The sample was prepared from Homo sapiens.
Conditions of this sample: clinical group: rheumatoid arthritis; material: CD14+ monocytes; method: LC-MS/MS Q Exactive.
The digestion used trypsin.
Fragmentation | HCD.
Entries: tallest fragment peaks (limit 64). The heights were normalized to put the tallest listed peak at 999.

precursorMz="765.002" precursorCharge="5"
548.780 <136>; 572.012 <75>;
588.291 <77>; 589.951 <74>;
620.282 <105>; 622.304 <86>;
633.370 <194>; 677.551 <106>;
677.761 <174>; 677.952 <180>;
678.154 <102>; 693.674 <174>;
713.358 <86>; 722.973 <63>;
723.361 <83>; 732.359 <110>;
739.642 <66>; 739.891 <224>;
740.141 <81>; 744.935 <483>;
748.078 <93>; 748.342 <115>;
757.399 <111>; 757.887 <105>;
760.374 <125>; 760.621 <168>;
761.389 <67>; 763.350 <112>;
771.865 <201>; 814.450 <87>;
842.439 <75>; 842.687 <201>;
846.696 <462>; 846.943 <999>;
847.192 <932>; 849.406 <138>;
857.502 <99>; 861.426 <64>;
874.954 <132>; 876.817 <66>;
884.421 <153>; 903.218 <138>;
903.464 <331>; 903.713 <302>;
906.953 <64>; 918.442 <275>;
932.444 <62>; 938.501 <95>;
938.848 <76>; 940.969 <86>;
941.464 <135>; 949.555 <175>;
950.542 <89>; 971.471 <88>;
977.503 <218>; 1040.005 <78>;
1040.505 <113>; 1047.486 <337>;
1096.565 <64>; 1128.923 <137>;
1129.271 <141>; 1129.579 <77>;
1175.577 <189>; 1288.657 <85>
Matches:
* PLPEPSEQEGESVKASQEPSPKPGTEVIPAAPRKPR picked at isotope +1: 0.55
Observed mass: 3819.974 Da (M+1 peak)
Annotated peaks: 744.935 is y14^2+, 633.370 is y18^3+, 949.555 is y18^2+, 732.359 is b7-H2O, 857.502 is y16^2+, 938.501 is y27^3+, 748.078 is y21^3+, 814.450 is y23^3+, 572.012 is y16^3+, 761.389 is precursor-NH3^5+